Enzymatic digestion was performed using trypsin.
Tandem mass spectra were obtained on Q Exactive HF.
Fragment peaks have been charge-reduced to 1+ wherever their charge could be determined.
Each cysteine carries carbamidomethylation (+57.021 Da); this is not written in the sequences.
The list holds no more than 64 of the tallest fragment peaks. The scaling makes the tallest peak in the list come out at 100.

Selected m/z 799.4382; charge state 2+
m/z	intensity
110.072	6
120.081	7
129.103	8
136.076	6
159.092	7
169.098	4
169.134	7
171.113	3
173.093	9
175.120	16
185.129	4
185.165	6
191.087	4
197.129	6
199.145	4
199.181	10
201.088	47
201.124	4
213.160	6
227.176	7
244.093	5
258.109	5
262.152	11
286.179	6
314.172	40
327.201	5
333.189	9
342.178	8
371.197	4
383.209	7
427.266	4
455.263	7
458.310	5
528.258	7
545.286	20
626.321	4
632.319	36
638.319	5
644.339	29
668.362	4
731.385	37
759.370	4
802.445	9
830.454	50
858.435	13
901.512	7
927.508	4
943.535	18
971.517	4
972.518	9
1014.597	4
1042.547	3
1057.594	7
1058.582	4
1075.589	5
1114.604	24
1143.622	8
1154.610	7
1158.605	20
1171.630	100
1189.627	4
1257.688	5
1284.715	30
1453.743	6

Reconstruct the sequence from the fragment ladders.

The precursor at m/z 799.4382 with charge 2+ has a neutral mass of 1596.862 Da.

y ions in order from the C-terminus, measured from water plus a proton (19.018):
y1 175.120: +156.102 = R
y2 262.152: +87.032 = S
y4 545.286: +283.134 = tentatively P + W, order unknown
y5 632.319: +87.033 = S
y6 731.385: +99.066 = V
y7 830.454: +99.069 = V
y8 943.535: +113.081 = L/I
y10 1114.604: +171.069 = tentatively G + N, order unknown
y11 1171.630: +57.026 = G
y12 1284.715: +113.085 = L/I
End of the y ladder to MH+: 313.15 = an open gap

Here is the b series, read from the N-terminus and starting from a proton (1.007):
b2 201.088: +200.081 = tentatively A + E, order unknown
b3 314.172: +113.084 = L/I

Sequence with mass gaps: <gap 200.081>LLG<gap 171.069>LVVS<gap 283.134>SR. Read L as L or I.

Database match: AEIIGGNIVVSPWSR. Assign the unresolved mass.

200.081 = AE (calculated 200.080)
171.069 = GN (calculated 171.064)
283.134 = PW (calculated 283.132)
Peptide mass: 1596.862 Da (calculated).

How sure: 0.99
Peak annotations: Imm-W (159.092) | int(IG) (171.113) | a2 (173.093) | y1 (175.120) | int(IV-CO) (185.165) | int(VV) (199.145) | int(II-CO) (199.181) | b2 (201.088) | int(IV) (213.160) | int(II) (227.176) | y2 (262.152) | a3 (286.179) | b3 (314.172) | int(NIV) (327.201) | int(IGGN) (342.178) | y4-NH3 (528.258) | y4 (545.286) | y5 (632.319) | b7-NH3 (638.319) | y6 (731.385) | y7 (830.454) | y8 (943.535) | y10 (1114.604) | y11 (1171.630) | y12 (1284.715)